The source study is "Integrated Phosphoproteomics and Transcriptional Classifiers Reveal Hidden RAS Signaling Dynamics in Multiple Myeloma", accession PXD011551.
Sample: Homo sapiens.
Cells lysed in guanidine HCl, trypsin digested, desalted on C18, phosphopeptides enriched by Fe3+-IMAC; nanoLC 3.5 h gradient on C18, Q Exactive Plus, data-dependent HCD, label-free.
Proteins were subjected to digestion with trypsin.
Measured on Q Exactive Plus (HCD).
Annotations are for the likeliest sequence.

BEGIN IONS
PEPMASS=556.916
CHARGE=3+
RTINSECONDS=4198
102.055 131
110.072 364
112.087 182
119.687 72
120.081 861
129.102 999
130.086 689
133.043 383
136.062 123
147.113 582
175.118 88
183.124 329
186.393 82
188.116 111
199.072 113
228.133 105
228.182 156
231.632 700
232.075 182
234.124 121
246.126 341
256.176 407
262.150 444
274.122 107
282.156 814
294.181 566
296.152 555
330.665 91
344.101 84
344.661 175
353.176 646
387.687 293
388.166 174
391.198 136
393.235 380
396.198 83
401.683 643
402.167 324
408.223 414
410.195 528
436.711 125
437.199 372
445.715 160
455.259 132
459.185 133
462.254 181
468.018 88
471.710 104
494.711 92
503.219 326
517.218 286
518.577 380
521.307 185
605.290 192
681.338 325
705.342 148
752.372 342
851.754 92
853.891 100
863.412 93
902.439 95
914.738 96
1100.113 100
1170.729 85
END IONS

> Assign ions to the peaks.
147.113 (y1), 294.181 (y2), 408.223 (y3), 521.307 (y4), 681.338 (y5), 752.372 (y6), 256.176 (b2), 393.235 (b3), 402.167 (b6 2+), 459.185 (b7 2+), 129.102 (y1-H2O), 130.086 (y1-NH3), 391.198 (y3-NH3), 120.081 (b2-NH3 2+), 188.116 (b3-H2O 2+), 462.254 (b4-H3PO4), 231.632 (b4-H3PO4 2+), 296.152 (b5-H3PO4 2+), 705.342 (b6-H3PO4), 353.176 (b6-H3PO4 2+), 410.195 (b7-H3PO4 2+), 445.715 (b8-H3PO4 2+), 228.182 (a2), 228.133 (internal IN), 232.075 (internal AC(cam)), 246.126 (internal C(cam)I-CO), 274.122 (internal C(cam)I), 388.166 (internal C(cam)IN), 102.055 (immonium E), 110.072 (immonium H), 112.087 (immonium R-NH3), 133.043 (immonium C(cam))

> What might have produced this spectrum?
RVHS(ph)ENNAC(cam)INFK
Confidence: 99%
Also possible: nothing close

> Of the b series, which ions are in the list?
b2, b3, b6 and b7.

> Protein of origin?
Cyclin-dependent kinase 14 (CDK14, O94921), residues 92 to 104.